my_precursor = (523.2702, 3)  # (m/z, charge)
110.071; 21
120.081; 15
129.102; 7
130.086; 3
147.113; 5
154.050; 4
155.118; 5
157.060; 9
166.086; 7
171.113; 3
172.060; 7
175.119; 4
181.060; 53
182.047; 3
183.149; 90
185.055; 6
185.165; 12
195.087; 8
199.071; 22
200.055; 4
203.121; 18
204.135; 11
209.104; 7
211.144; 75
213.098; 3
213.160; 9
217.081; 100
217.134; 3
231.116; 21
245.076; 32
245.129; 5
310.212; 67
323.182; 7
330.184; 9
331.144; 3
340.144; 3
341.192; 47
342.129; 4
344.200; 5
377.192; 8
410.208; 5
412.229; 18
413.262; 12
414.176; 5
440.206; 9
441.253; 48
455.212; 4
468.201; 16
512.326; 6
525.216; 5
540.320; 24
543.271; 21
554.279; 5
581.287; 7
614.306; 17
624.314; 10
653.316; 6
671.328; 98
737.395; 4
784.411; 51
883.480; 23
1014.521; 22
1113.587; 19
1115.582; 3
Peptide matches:
- DEPIVMVIGAMAHGK - high, 99%
Mods: none
Formula: C68H114N18O20S2
Calculated mass: 1566.7898 Da
Matched intensity: 79%
Bonds covered: 13 of 14
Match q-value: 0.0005
Neutral mass: 1566.789 Da
Marked peaks:
| m/z | ion |
|---|---|
| 147.113 | y1 +K |
| 204.135 | y2 +G |
| 341.192 | y3 +H |
| 412.229 | y4 +A |
| 543.271 | y5 +M |
| 614.306 | y6 +A |
| 671.328 | y7 +G |
| 784.411 | y8 +I |
| 883.480 | y9 +V |
| 1014.521 | y10 +M |
| 1113.587 | y11 +V |
| 245.076 | b2 +DE |
| 342.129 | b3 +P |
| 455.212 | b4 +I |
| 554.279 | b5 +V |
| 129.102 | y1-H2O |
| 130.086 | y1-NH3 |
| 323.182 | y3-H2O |
| 217.081 | a2 |
| 171.113 | int(IG) |
| 183.149 | int(PI-CO) |
| 185.165 | int(IV-CO) |
| 195.087 | int(HG) |
| 203.121 | int(VM-CO) |
| 209.104 | int(AH) |
| 211.144 | int(PI) |
| 213.160 | int(IV) |
| 231.116 | int(VM) |
| 310.212 | int(PIV) |
| 330.184 | int(VMV) |
| 331.144 | int(GAMA) |
| 340.144 | int(MAH) |
| 344.200 | int(IVM) |
| 441.253 | int(PIVM) |
| 540.320 | int(PIVMV) |
| 110.071 | imm. H |

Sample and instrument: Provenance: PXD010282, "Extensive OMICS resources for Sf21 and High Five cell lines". Species listed for the study: Spodoptera frugiperda and Trichoplusia ni. Conditions of this sample: strain: Sf21; material: cells; extract: tryptic peptides, high pH reversed-phase prefractionated; method: MaxQuant Andromeda peak list, HCD FTMS. Protease used: trypsin. The peak lists were processed by MaxQuant, which moves fragments of known charge to their 1+ m/z.